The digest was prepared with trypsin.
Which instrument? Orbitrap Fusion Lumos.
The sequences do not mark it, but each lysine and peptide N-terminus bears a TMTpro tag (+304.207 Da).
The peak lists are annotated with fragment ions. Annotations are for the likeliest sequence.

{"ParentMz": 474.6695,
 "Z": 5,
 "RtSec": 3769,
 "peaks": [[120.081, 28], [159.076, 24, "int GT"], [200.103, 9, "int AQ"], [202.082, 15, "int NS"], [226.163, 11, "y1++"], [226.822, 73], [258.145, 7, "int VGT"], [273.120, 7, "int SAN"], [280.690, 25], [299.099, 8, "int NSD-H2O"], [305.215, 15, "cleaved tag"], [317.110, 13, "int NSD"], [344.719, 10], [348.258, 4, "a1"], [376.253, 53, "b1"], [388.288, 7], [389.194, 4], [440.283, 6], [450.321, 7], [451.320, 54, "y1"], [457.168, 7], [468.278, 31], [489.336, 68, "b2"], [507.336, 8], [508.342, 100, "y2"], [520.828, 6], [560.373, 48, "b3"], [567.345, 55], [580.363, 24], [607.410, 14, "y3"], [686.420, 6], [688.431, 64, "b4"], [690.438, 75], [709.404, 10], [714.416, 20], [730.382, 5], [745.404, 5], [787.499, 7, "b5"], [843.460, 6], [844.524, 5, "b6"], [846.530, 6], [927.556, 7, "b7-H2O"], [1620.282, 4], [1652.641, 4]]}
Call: AIAQVGTISANSDETVGK
Conf.: 99%
Also possible: none
Chemical formula: C89[13C]14H175N23[15N]4O35 | Monoisotopic mass: 2368.3095 Da | Precursor mass error: +0.7 ppm | Matched intensity: 55% | Backbone bonds with an ion: 9 of 17 | Stretches of unproven order: T7-T15